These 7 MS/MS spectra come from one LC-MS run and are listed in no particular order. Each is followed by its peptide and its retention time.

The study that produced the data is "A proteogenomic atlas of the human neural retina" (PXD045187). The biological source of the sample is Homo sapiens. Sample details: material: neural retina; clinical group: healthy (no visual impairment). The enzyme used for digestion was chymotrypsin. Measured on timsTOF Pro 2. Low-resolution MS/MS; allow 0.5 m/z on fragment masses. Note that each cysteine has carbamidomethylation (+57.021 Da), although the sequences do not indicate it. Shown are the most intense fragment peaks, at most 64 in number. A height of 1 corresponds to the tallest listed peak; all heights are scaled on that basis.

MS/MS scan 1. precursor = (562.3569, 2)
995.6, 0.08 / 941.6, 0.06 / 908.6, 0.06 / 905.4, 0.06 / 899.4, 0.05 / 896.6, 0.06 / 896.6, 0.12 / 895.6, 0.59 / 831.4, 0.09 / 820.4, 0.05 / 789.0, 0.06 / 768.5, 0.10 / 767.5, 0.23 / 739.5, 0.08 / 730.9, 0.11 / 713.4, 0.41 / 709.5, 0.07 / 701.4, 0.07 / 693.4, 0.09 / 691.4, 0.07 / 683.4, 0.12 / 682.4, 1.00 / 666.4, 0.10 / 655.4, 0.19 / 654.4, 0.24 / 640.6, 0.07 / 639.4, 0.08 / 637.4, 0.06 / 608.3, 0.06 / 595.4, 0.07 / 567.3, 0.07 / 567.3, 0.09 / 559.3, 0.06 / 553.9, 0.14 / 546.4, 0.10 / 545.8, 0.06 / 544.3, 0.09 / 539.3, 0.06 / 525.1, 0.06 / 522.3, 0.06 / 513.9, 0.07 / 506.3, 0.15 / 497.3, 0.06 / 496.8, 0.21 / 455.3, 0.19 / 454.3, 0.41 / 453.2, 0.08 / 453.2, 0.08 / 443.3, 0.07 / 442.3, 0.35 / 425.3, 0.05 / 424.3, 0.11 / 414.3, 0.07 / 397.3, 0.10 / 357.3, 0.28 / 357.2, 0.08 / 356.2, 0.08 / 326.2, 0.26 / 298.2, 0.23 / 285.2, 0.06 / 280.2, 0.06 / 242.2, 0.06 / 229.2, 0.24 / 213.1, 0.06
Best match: KSLIPDIKPL (99%)
Explained peaks:
995.6, 0.08 = y9 / 941.6, 0.06 = ? / 908.6, 0.06 = y8 / 905.4, 0.06 = ? / 899.4, 0.05 = ? / 896.6, 0.06 = ? / 896.6, 0.12 = b8+i / 895.6, 0.59 = b8 / 831.4, 0.09 = ? / 820.4, 0.05 = ? / 789.0, 0.06 = ? / 768.5, 0.10 = b7+i / 767.5, 0.23 = b7 / 739.5, 0.08 = a7 / 730.9, 0.11 = ? / 713.4, 0.41 = ? / 709.5, 0.07 = ? / 701.4, 0.07 = ? / 693.4, 0.09 = ? / 691.4, 0.07 = ? / 683.4, 0.12 = y6+i / 682.4, 1.00 = y6 / 666.4, 0.10 = ? / 655.4, 0.19 = ? / 654.4, 0.24 = b6 / 640.6, 0.07 = ? / 639.4, 0.08 = ? / 637.4, 0.06 = b6-17 / 608.3, 0.06 = ? / 595.4, 0.07 = ? / 567.3, 0.07 = y5-18 / 567.3, 0.09 = ? / 559.3, 0.06 = ? / 553.9, 0.14 = ? / 546.4, 0.10 = ? / 545.8, 0.06 = ? / 544.3, 0.09 = ? / 539.3, 0.06 = b5 / 525.1, 0.06 = ? / 522.3, 0.06 = b5-17 / 513.9, 0.07 = ? / 506.3, 0.15 = ? / 497.3, 0.06 = ? / 496.8, 0.21 = b9^2 / 455.3, 0.19 = ? / 454.3, 0.41 = ? / 453.2, 0.08 = y4-17 / 453.2, 0.08 = ? / 443.3, 0.07 = b4+i / 442.3, 0.35 = b4 / 425.3, 0.05 = ? / 424.3, 0.11 = b4-18 / 414.3, 0.07 = a4 / 397.3, 0.10 = ? / 357.3, 0.28 = y3 / 357.2, 0.08 = ? / 356.2, 0.08 = ? / 326.2, 0.26 = ? / 298.2, 0.23 = ? / 285.2, 0.06 = ? / 280.2, 0.06 = ? / 242.2, 0.06 = ? / 229.2, 0.24 = y2 / 213.1, 0.06 = ?
tR = 29.8 min

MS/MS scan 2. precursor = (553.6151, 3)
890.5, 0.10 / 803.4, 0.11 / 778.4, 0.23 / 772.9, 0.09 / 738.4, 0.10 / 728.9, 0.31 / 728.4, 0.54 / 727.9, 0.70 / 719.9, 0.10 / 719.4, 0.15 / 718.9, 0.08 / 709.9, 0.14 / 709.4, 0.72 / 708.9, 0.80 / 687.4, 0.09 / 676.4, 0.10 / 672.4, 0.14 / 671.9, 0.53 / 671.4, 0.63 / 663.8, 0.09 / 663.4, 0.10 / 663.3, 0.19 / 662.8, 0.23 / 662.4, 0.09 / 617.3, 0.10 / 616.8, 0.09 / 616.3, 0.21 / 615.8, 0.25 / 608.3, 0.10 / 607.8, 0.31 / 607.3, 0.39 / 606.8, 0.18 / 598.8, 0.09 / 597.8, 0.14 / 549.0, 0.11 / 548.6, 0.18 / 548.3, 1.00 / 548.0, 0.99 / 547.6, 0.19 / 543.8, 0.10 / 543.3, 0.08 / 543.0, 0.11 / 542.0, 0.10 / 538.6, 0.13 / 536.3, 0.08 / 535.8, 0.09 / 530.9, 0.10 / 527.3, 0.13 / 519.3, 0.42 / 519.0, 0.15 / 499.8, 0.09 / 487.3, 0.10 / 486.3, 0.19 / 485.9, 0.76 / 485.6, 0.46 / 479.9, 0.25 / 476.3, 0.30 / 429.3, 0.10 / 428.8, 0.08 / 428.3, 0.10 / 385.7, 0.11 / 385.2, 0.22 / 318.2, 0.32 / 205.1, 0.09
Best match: NKGKHGFSDNQKLW (99%)
Explained peaks:
890.5, 0.10 = y7 / 803.4, 0.11 = y6 / 778.4, 0.23 = ? / 772.9, 0.09 = y13^2 / 738.4, 0.10 = ? / 728.9, 0.31 = ? / 728.4, 0.54 = ? / 727.9, 0.70 = b13^2 / 719.9, 0.10 = ? / 719.4, 0.15 = ? / 718.9, 0.08 = ? / 709.9, 0.14 = ? / 709.4, 0.72 = ? / 708.9, 0.80 = y12^2 / 687.4, 0.09 = ? / 676.4, 0.10 = ? / 672.4, 0.14 = ? / 671.9, 0.53 = ? / 671.4, 0.63 = b12^2 / 663.8, 0.09 = ? / 663.4, 0.10 = ? / 663.3, 0.19 = ? / 662.8, 0.23 = ? / 662.4, 0.09 = ? / 617.3, 0.10 = ? / 616.8, 0.09 = ? / 616.3, 0.21 = y10^2 / 615.8, 0.25 = ? / 608.3, 0.10 = ? / 607.8, 0.31 = ? / 607.3, 0.39 = b11^2 / 606.8, 0.18 = ? / 598.8, 0.09 = ? / 597.8, 0.14 = ? / 549.0, 0.11 = ? / 548.6, 0.18 = ? / 548.3, 1.00 = ? / 548.0, 0.99 = ? / 547.6, 0.19 = ? / 543.8, 0.10 = ? / 543.3, 0.08 = b10^2 / 543.0, 0.11 = ? / 542.0, 0.10 = ? / 538.6, 0.13 = ? / 536.3, 0.08 = ? / 535.8, 0.09 = ? / 530.9, 0.10 = ? / 527.3, 0.13 = ? / 519.3, 0.42 = y8^2 / 519.0, 0.15 = ? / 499.8, 0.09 = ? / 487.3, 0.10 = ? / 486.3, 0.19 = b9^2 / 485.9, 0.76 = ? / 485.6, 0.46 = ? / 479.9, 0.25 = ? / 476.3, 0.30 = ? / 429.3, 0.10 = ? / 428.8, 0.08 = b8^2 / 428.3, 0.10 = b4 or y3-18 / 385.7, 0.11 = ? / 385.2, 0.22 = b7^2 / 318.2, 0.32 = y2 / 205.1, 0.09 = y1
tR = 14.7 min

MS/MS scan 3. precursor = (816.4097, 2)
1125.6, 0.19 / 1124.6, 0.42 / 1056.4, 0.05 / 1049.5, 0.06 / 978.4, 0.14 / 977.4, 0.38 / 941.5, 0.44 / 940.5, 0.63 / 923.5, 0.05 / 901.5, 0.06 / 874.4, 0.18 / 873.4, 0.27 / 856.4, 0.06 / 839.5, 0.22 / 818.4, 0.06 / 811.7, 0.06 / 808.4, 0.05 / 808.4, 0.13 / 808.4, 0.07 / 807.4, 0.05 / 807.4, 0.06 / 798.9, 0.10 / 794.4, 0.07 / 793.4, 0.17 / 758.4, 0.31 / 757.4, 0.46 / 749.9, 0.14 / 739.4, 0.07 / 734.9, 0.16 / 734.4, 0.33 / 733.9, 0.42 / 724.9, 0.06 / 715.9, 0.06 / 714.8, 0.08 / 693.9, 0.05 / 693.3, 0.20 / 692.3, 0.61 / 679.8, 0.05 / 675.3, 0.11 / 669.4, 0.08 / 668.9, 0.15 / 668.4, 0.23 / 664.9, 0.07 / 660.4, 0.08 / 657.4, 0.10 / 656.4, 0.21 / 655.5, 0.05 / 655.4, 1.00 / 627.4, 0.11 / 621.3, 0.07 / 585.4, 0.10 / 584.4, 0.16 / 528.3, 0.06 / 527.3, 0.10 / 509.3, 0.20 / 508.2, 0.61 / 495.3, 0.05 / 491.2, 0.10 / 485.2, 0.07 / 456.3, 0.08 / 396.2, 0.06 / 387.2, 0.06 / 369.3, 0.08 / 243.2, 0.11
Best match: RIVSQAPSTPSPNMF (99%)
Explained peaks:
1125.6, 0.19 = b11+i / 1124.6, 0.42 = b11 / 1056.4, 0.05 = ? / 1049.5, 0.06 = ? / 978.4, 0.14 = y9+i / 977.4, 0.38 = y9 / 941.5, 0.44 = b9+i / 940.5, 0.63 = b9 / 923.5, 0.05 = b9-17 / 901.5, 0.06 = ? / 874.4, 0.18 = ? / 873.4, 0.27 = ? / 856.4, 0.06 = ? / 839.5, 0.22 = b8 / 818.4, 0.06 = ? / 811.7, 0.06 = ? / 808.4, 0.05 = ? / 808.4, 0.13 = ? / 808.4, 0.07 = ? / 807.4, 0.05 = ? / 807.4, 0.06 = p-18^2 / 798.9, 0.10 = ? / 794.4, 0.07 = y7+i / 793.4, 0.17 = y7 / 758.4, 0.31 = ? / 757.4, 0.46 = ? / 749.9, 0.14 = ? / 739.4, 0.07 = ? / 734.9, 0.16 = ? / 734.4, 0.33 = ? / 733.9, 0.42 = b14^2 / 724.9, 0.06 = ? / 715.9, 0.06 = ? / 714.8, 0.08 = ? / 693.9, 0.05 = ? / 693.3, 0.20 = y6+i / 692.3, 0.61 = y6 / 679.8, 0.05 = ? / 675.3, 0.11 = y6-17 / 669.4, 0.08 = ? / 668.9, 0.15 = ? / 668.4, 0.23 = b13^2 / 664.9, 0.07 = ? / 660.4, 0.08 = ? / 657.4, 0.10 = ? / 656.4, 0.21 = ? / 655.5, 0.05 = ? / 655.4, 1.00 = b6 / 627.4, 0.11 = a6 / 621.3, 0.07 = ? / 585.4, 0.10 = ? / 584.4, 0.16 = b5 / 528.3, 0.06 = ? / 527.3, 0.10 = ? / 509.3, 0.20 = y4+i / 508.2, 0.61 = y4 / 495.3, 0.05 = ? / 491.2, 0.10 = y4-17 / 485.2, 0.07 = ? / 456.3, 0.08 = b4 / 396.2, 0.06 = ? / 387.2, 0.06 = ? / 369.3, 0.08 = b3 / 243.2, 0.11 = ?
tR = 26.3 min

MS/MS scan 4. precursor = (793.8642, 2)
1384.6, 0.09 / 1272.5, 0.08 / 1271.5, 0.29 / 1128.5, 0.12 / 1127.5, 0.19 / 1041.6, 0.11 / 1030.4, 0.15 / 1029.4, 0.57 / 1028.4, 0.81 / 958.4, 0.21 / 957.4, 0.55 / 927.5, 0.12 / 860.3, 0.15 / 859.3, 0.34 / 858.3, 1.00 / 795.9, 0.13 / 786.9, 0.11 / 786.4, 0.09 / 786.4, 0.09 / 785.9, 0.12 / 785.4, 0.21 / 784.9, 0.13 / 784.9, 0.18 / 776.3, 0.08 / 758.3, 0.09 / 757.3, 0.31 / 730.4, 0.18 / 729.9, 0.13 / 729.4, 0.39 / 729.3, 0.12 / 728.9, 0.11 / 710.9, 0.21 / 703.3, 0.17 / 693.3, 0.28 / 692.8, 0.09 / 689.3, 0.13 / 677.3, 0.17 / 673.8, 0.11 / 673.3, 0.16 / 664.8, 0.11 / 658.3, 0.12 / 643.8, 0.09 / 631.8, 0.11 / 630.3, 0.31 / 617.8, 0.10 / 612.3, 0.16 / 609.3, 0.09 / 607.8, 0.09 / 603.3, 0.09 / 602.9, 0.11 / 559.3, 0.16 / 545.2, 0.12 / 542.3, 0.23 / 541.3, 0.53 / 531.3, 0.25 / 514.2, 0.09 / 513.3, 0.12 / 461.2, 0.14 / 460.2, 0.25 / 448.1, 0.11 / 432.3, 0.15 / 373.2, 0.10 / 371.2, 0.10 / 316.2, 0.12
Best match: MALGSVAVTKDDGCY (99%)
Explained peaks:
1384.6, 0.09 = y13 / 1272.5, 0.08 = y12+i / 1271.5, 0.29 = y12 / 1128.5, 0.12 = y10+i / 1127.5, 0.19 = y10 / 1041.6, 0.11 = ? / 1030.4, 0.15 = ? / 1029.4, 0.57 = y9+i / 1028.4, 0.81 = y9 / 958.4, 0.21 = y8+i / 957.4, 0.55 = y8 / 927.5, 0.12 = ? / 860.3, 0.15 = ? / 859.3, 0.34 = y7+i / 858.3, 1.00 = y7 / 795.9, 0.13 = ? / 786.9, 0.11 = ? / 786.4, 0.09 = ? / 786.4, 0.09 = ? / 785.9, 0.12 = ? / 785.4, 0.21 = ? / 784.9, 0.13 = ? / 784.9, 0.18 = p-18^2 / 776.3, 0.08 = ? / 758.3, 0.09 = y6+i / 757.3, 0.31 = y6 / 730.4, 0.18 = ? / 729.9, 0.13 = ? / 729.4, 0.39 = b8 / 729.3, 0.12 = ? / 728.9, 0.11 = ? / 710.9, 0.21 = ? / 703.3, 0.17 = ? / 693.3, 0.28 = ? / 692.8, 0.09 = y13^2 / 689.3, 0.13 = ? / 677.3, 0.17 = ? / 673.8, 0.11 = ? / 673.3, 0.16 = ? / 664.8, 0.11 = ? / 658.3, 0.12 = ? / 643.8, 0.09 = ? / 631.8, 0.11 = ? / 630.3, 0.31 = b7 / 617.8, 0.10 = ? / 612.3, 0.16 = b7-18 / 609.3, 0.09 = ? / 607.8, 0.09 = y11^2 / 603.3, 0.09 = ? / 602.9, 0.11 = ? / 559.3, 0.16 = b6 / 545.2, 0.12 = ? / 542.3, 0.23 = b6-18+i / 541.3, 0.53 = b6-18 / 531.3, 0.25 = a6 / 514.2, 0.09 = y4 / 513.3, 0.12 = ? / 461.2, 0.14 = ? / 460.2, 0.25 = b5 / 448.1, 0.11 = ? / 432.3, 0.15 = a5 / 373.2, 0.10 = b4 / 371.2, 0.10 = ? / 316.2, 0.12 = b3
tR = 25.0 min

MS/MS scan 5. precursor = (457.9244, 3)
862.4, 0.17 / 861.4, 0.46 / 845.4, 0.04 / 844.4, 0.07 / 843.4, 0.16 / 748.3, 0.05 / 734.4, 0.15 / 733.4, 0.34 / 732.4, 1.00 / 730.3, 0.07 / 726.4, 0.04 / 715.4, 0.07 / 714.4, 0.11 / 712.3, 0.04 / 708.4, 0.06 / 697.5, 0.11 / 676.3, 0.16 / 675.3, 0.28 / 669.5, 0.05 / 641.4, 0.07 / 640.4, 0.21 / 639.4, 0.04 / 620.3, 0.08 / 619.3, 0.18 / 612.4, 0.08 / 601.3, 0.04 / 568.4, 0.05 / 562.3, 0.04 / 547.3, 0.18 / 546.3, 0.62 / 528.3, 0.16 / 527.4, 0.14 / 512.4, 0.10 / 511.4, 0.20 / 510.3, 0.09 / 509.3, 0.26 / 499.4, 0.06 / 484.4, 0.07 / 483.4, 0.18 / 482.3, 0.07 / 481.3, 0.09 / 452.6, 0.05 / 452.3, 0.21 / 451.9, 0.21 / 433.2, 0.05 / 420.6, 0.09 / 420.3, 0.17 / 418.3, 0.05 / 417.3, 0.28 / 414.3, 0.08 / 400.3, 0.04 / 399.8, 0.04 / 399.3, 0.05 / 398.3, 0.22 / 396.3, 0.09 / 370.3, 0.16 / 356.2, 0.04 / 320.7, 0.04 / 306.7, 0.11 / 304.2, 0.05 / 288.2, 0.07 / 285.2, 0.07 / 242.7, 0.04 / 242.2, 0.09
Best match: RKLLEGEEERL (99%)
Explained peaks:
862.4, 0.17 = y7+i / 861.4, 0.46 = y7 / 845.4, 0.04 = ? / 844.4, 0.07 = ? / 843.4, 0.16 = y7-18 / 748.3, 0.05 = ? / 734.4, 0.15 = ? / 733.4, 0.34 = y6+i / 732.4, 1.00 = y6 / 730.3, 0.07 = ? / 726.4, 0.04 = ? / 715.4, 0.07 = ? / 714.4, 0.11 = y6-18 / 712.3, 0.04 = ? / 708.4, 0.06 = ? / 697.5, 0.11 = b6 / 676.3, 0.16 = y5+i / 675.3, 0.28 = y5 / 669.5, 0.05 = ? / 641.4, 0.07 = b5+i / 640.4, 0.21 = b5 / 639.4, 0.04 = ? / 620.3, 0.08 = ? / 619.3, 0.18 = ? / 612.4, 0.08 = ? / 601.3, 0.04 = ? / 568.4, 0.05 = ? / 562.3, 0.04 = ? / 547.3, 0.18 = y4+i / 546.3, 0.62 = y4 / 528.3, 0.16 = y4-18 / 527.4, 0.14 = ? / 512.4, 0.10 = ? / 511.4, 0.20 = b4 / 510.3, 0.09 = ? / 509.3, 0.26 = ? / 499.4, 0.06 = ? / 484.4, 0.07 = ? / 483.4, 0.18 = a4 / 482.3, 0.07 = ? / 481.3, 0.09 = ? / 452.6, 0.05 = ? / 452.3, 0.21 = ? / 451.9, 0.21 = p-18^3 / 433.2, 0.05 = ? / 420.6, 0.09 = ? / 420.3, 0.17 = ? / 418.3, 0.05 = y3+i / 417.3, 0.28 = y3 / 414.3, 0.08 = ? / 400.3, 0.04 = ? / 399.8, 0.04 = ? / 399.3, 0.05 = ? / 398.3, 0.22 = b3 / 396.3, 0.09 = ? / 370.3, 0.16 = a3 / 356.2, 0.04 = ? / 320.7, 0.04 = b5^2 / 306.7, 0.11 = ? / 304.2, 0.05 = ? / 288.2, 0.07 = y2 / 285.2, 0.07 = b2 / 242.7, 0.04 = ? / 242.2, 0.09 = ?
tR = 15.2 min

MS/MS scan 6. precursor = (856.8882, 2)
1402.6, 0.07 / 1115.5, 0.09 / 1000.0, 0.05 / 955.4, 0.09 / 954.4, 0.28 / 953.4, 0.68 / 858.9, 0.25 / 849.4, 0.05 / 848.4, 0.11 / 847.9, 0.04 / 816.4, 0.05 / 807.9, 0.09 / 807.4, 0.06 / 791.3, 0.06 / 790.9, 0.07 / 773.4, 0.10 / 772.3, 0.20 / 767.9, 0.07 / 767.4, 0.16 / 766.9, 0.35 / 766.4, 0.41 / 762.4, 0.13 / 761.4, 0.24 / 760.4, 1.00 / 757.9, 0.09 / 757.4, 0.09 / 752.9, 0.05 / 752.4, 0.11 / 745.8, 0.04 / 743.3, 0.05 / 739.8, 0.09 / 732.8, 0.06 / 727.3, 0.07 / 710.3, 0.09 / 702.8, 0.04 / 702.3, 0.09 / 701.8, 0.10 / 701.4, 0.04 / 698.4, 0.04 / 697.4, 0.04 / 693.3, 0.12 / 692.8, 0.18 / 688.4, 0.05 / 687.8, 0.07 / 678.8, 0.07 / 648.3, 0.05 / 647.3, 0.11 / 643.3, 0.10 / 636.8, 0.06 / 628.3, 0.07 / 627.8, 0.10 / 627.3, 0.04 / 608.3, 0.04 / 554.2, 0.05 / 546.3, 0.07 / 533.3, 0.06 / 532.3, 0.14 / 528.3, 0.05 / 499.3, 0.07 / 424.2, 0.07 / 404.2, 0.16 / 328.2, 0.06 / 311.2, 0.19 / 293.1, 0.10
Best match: SGKMQDLPEESSLEY (99%)
Explained peaks:
1402.6, 0.07 = b13 / 1115.5, 0.09 = b10 / 1000.0, 0.05 = ? / 955.4, 0.09 = ? / 954.4, 0.28 = y8+i / 953.4, 0.68 = y8 / 858.9, 0.25 = ? / 849.4, 0.05 = ? / 848.4, 0.11 = ? / 847.9, 0.04 = p-18^2 / 816.4, 0.05 = ? / 807.9, 0.09 = ? / 807.4, 0.06 = ? / 791.3, 0.06 = ? / 790.9, 0.07 = ? / 773.4, 0.10 = ? / 772.3, 0.20 = ? / 767.9, 0.07 = ? / 767.4, 0.16 = ? / 766.9, 0.35 = ? / 766.4, 0.41 = b14^2 / 762.4, 0.13 = ? / 761.4, 0.24 = b7+i / 760.4, 1.00 = b7 / 757.9, 0.09 = ? / 757.4, 0.09 = ? / 752.9, 0.05 = ? / 752.4, 0.11 = ? / 745.8, 0.04 = ? / 743.3, 0.05 = b7-17 / 739.8, 0.09 = ? / 732.8, 0.06 = ? / 727.3, 0.07 = y6 / 710.3, 0.09 = y6-17 / 702.8, 0.04 = ? / 702.3, 0.09 = ? / 701.8, 0.10 = b13^2 / 701.4, 0.04 = ? / 698.4, 0.04 = ? / 697.4, 0.04 = ? / 693.3, 0.12 = ? / 692.8, 0.18 = ? / 688.4, 0.05 = ? / 687.8, 0.07 = ? / 678.8, 0.07 = ? / 648.3, 0.05 = b6+i / 647.3, 0.11 = b6 / 643.3, 0.10 = ? / 636.8, 0.06 = ? / 628.3, 0.07 = ? / 627.8, 0.10 = ? / 627.3, 0.04 = ? / 608.3, 0.04 = ? / 554.2, 0.05 = ? / 546.3, 0.07 = ? / 533.3, 0.06 = b5+i / 532.3, 0.14 = b5 / 528.3, 0.05 = ? / 499.3, 0.07 = ? / 424.2, 0.07 = y3 / 404.2, 0.16 = b4 / 328.2, 0.06 = ? / 311.2, 0.19 = y2 / 293.1, 0.10 = y2-18
tR = 25.0 min

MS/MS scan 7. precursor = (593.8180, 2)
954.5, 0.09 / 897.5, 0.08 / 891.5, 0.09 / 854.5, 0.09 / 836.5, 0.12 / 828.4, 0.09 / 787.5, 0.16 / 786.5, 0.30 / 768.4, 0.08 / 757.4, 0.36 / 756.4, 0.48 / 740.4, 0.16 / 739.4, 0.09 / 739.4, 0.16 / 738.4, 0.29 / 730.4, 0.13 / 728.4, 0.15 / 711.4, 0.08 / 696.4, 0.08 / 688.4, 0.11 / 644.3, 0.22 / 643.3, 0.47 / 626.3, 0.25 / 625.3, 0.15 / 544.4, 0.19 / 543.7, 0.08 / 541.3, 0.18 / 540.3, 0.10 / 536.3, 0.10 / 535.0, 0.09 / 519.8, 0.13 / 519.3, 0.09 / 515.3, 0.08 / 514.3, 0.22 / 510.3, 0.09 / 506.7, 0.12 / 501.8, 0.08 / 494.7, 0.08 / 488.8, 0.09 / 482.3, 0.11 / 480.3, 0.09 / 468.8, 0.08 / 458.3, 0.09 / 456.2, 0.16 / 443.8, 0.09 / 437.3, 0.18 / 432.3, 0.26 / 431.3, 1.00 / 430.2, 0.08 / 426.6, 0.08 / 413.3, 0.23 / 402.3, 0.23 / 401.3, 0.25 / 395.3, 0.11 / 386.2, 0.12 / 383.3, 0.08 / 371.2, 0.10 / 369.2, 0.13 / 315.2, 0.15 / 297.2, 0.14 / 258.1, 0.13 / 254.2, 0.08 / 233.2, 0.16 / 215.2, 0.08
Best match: NTVAQELPTTL (99%)
Explained peaks:
954.5, 0.09 = b9 / 897.5, 0.08 = ? / 891.5, 0.09 = ? / 854.5, 0.09 = y8-18 / 836.5, 0.12 = b8-17 / 828.4, 0.09 = ? / 787.5, 0.16 = ? / 786.5, 0.30 = ? / 768.4, 0.08 = ? / 757.4, 0.36 = ? / 756.4, 0.48 = b7 / 740.4, 0.16 = ? / 739.4, 0.09 = ? / 739.4, 0.16 = ? / 738.4, 0.29 = b7-18 / 730.4, 0.13 = ? / 728.4, 0.15 = ? / 711.4, 0.08 = ? / 696.4, 0.08 = ? / 688.4, 0.11 = ? / 644.3, 0.22 = b6+i / 643.3, 0.47 = b6 / 626.3, 0.25 = b6-17 / 625.3, 0.15 = b6-18 / 544.4, 0.19 = y5 / 543.7, 0.08 = ? / 541.3, 0.18 = ? / 540.3, 0.10 = ? / 536.3, 0.10 = ? / 535.0, 0.09 = ? / 519.8, 0.13 = ? / 519.3, 0.09 = ? / 515.3, 0.08 = b5+i / 514.3, 0.22 = b5 / 510.3, 0.09 = ? / 506.7, 0.12 = ? / 501.8, 0.08 = ? / 494.7, 0.08 = ? / 488.8, 0.09 = ? / 482.3, 0.11 = ? / 480.3, 0.09 = ? / 468.8, 0.08 = ? / 458.3, 0.09 = ? / 456.2, 0.16 = ? / 443.8, 0.09 = ? / 437.3, 0.18 = ? / 432.3, 0.26 = y4+i / 431.3, 1.00 = y4 / 430.2, 0.08 = ? / 426.6, 0.08 = ? / 413.3, 0.23 = y4-18 / 402.3, 0.23 = ? / 401.3, 0.25 = ? / 395.3, 0.11 = ? / 386.2, 0.12 = b4 / 383.3, 0.08 = ? / 371.2, 0.10 = ? / 369.2, 0.13 = b4-17 / 315.2, 0.15 = b3 / 297.2, 0.14 = b3-18 / 258.1, 0.13 = ? / 254.2, 0.08 = ? / 233.2, 0.16 = y2 / 215.2, 0.08 = y2-18
tR = 31.9 min